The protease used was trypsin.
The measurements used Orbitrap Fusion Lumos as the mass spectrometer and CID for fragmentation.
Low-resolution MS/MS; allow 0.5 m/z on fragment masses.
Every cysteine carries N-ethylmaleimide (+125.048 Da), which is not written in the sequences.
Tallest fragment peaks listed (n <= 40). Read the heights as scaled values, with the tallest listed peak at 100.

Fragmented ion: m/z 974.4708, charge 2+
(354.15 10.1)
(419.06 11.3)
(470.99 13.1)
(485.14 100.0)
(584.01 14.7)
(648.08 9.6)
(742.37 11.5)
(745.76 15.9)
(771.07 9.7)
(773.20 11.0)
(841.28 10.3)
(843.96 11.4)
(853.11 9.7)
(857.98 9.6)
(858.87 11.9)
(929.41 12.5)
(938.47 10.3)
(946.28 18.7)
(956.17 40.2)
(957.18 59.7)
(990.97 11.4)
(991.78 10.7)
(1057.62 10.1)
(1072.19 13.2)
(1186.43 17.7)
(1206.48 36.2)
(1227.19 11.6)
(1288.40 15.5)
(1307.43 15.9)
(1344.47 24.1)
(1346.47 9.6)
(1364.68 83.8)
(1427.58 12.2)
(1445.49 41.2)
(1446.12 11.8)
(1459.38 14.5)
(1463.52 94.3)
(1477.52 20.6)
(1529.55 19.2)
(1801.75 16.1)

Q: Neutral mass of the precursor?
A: Neutral mass = 2 × (m/z − 1.00728) = 1946.927 Da.

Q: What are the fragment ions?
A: 354.15 is b3-H2O, 470.99 is b4, 485.14 is y4, 584.01 is b5, 648.08 is y5, 742.37 is b7, 853.11 is y14²⁺, 1206.48 is y9, 1307.43 is y10, 1346.47 is y11-H2O, 1364.68 is y11, 1445.49 is b12-H2O, 1463.52 is b12, 1477.52 is y12, 1801.75 is b15

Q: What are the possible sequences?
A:
#1 EIEVLGTCDNTYPLQK 99%

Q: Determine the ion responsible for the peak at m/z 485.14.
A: Identity of m/z 485.14: y4 - the last 4 residues (PLQK), charge 1+.

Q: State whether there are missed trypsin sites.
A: The peptide contains none.

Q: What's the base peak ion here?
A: The m/z 485.14 peak is y4, meaning the last 4 residues (PLQK), charge 1+.